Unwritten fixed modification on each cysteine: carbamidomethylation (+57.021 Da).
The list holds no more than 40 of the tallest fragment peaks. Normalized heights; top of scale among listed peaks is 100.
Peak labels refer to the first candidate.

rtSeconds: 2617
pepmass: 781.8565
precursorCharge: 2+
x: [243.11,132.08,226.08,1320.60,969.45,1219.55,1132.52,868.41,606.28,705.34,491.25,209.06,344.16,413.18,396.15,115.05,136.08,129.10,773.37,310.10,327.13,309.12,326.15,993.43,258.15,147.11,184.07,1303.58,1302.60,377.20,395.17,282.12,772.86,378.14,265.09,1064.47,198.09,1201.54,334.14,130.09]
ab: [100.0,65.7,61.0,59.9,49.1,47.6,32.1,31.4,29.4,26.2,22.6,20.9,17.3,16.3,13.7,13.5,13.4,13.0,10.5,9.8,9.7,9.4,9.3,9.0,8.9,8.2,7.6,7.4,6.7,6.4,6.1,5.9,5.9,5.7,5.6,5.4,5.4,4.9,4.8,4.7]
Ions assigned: 147.11 -> y1 +K, 377.20 -> y3 +TE, 491.25 -> y4 +N, 606.28 -> y5 +D, 705.34 -> y6 +V, 868.41 -> y7 +Y, 969.45 -> y8 +T, 1132.52 -> y9 +Y, 1219.55 -> y10 +S, 1320.60 -> y11 +T, 243.11 -> b2 +NQ, 344.16 -> b3 +T, 129.10 -> y1-H2O, 130.09 -> y1-NH3, 258.15 -> y2-H2O, 1201.54 -> y10-H2O, 1302.60 -> y11-H2O, 1303.58 -> y11-NH3, 226.08 -> b2-NH3, 326.15 -> b3-H2O, 327.13 -> b3-NH3, 413.18 -> b4-H2O, 136.08 -> imm(Y)
Best match: NQTSYTYVDNTEK
Posterior probability: 99%
PTMs: none | Elemental formula: C66H99N17O27 | Cleavages seen: 10 of 12 | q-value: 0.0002 | Neutral mass: 1561.698 Da

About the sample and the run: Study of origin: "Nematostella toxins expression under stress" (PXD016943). The sample was sourced from Nematostella vectensis. Sample details: material: whole polyps (3 females pooled); strain: North Carolina population; treatment: control (20 °C, normal conditions). Peptides were produced with trypsin as the protease. How were the spectra acquired? On Q Exactive, using HCD.